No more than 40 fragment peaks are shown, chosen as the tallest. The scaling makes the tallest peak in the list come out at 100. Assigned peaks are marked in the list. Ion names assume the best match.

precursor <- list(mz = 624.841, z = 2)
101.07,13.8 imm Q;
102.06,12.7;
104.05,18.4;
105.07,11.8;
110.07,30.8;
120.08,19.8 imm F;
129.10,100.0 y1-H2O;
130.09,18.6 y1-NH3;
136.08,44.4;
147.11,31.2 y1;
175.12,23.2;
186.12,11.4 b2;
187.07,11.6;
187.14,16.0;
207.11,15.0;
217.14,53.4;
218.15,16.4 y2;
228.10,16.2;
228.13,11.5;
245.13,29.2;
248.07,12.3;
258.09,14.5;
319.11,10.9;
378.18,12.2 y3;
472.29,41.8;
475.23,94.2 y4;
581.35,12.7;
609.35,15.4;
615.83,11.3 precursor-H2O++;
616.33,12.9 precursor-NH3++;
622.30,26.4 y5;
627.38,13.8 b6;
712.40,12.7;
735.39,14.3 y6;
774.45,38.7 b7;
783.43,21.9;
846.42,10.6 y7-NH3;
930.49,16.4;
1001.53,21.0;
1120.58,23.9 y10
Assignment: KGSLQLFPC[+57.0215]AK (secure)
Modifications: carbamidomethylation on C9
Chemical formula: C56H93N15O15S
Monoisotopic mass: 1247.6696 Da
Bonds covered: 8 of 10
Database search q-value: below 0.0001
Source protein: Obscurin (Obscn, A2AAJ9)
Position in protein: 4958-4968

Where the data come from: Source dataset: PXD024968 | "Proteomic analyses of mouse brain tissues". The sample was obtained from Mus musculus. Protease used: trypsin. Instrument: Q Exactive HF; fragmentation: HCD.